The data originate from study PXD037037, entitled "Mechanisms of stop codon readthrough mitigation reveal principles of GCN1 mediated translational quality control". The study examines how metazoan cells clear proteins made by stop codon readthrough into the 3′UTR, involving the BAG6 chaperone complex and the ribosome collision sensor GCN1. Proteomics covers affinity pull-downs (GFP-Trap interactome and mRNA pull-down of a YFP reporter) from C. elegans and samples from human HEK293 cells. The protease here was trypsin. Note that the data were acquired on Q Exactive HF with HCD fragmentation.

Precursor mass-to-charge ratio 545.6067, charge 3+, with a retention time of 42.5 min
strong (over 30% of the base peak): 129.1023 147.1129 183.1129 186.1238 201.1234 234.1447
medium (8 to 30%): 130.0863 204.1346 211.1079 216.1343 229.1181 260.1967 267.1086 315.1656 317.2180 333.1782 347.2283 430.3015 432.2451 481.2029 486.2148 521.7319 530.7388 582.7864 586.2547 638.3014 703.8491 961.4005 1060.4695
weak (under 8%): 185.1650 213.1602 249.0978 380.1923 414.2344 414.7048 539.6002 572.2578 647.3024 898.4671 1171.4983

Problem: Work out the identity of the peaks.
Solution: 147.1129 -> y1+ +K, 234.1447 -> y2+ +S, 347.2283 -> y3+ +I, 898.4671 -> y8+, 582.7864 -> y10++ +HE, 647.3024 -> y11++ +E, 703.8491 -> y12++ +L, 229.1181 -> b2+ +EV, 1060.4695 -> b9+, 530.7388 -> b9++, 129.1023 -> y1-H2O+, 130.0863 -> y1-NH3+, 216.1343 -> y2-H2O+, 638.3014 -> y11-H2O++, 211.1079 -> b2-H2O+, 486.2148 -> b8-H2O++, 521.7319 -> b9-H2O++, 1171.4983 -> b10-H2O+, 586.2547 -> b10-H2O++, 201.1234 -> a2+, 539.6002 -> precursor-H2O+++, 185.1650 -> VL-CO internal, 213.1602 -> VL internal, 249.0978 -> EH-H2O internal, 267.1086 -> EH internal, 380.1923 -> LEH internal

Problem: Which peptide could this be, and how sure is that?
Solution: EVLEHEHDAEVISK [0.99]

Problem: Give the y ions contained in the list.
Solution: y1, y2, y3, y8, y10, y11 and y12.

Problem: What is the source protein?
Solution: Probable mitochondrial pyruvate carrier 1 (mpc-1, Q21828, Caenorhabditis elegans), residues 122 to 135.

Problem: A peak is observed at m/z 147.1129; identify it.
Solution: The identity of the m/z 147.1129 peak is y1+: the last residue (K), charge 1+.